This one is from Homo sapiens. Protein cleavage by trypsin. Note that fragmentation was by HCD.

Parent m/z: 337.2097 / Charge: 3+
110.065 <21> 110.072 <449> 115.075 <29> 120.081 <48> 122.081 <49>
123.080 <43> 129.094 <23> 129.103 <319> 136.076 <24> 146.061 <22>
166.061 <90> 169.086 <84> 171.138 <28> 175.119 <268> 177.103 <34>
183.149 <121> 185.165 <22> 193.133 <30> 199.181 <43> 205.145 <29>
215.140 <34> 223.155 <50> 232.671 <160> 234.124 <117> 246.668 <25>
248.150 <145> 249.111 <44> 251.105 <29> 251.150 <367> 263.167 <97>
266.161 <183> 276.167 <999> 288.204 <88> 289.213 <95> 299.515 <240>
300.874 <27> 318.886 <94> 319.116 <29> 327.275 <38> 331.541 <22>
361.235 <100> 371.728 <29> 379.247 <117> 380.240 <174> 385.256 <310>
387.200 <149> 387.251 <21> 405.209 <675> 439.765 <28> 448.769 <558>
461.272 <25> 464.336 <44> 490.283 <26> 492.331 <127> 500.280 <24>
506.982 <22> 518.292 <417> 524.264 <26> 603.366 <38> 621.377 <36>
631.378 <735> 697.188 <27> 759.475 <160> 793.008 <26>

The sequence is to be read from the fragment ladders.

The 3+ precursor ion, m/z 337.2097, has neutral mass 1008.607 Da.

y ions read from the C-terminal end; the starting point is water plus a proton (19.018):
y1 175.119: +156.101 = R
y2 276.167: +101.048 = T
y3 405.209: +129.042 = E
y4 518.292: +113.083 = L/I
y5 631.378: +113.086 = L/I
y6 759.475: +128.097 = K
Last y ion to MH+: 250.14 = a mass that would fit H + L/I

Reading the b ions from the N-terminus, with a proton (1.007) as the start:
b2 251.150: +250.143 = a mass that would fit H + L/I
b3 379.247: +128.097 = K
b4 492.331: +113.084 = L/I

These singly charged ions give only part of the sequence: [250.143 Da]KLLETR. Mass does not tell L from I, so L stands for either.

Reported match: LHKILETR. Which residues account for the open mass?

250.143 = LH (calculated 250.143)
The whole peptide comes to 1008.608 Da, against 1008.607 measured.

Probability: 99%
Marked peaks: {"276.167": "y2", "631.378": "y5", "405.209": "y3", "448.769": "y7^2", "110.072": "H immonium", "518.292": "y4", "251.150": "b2", "175.119": "y1", "299.515": "y7^3", "266.161": "int HK", "380.240": "y6^2", "759.475": "y6", "387.200": "y3-H2O", "492.331": "b4", "379.247": "b3", "361.235": "b3-H2O", "223.155": "a2", "464.336": "a4", "371.728": "y6-NH3^2", "439.765": "y7-H2O^2", "246.668": "b4^2", "500.280": "y4-H2O"}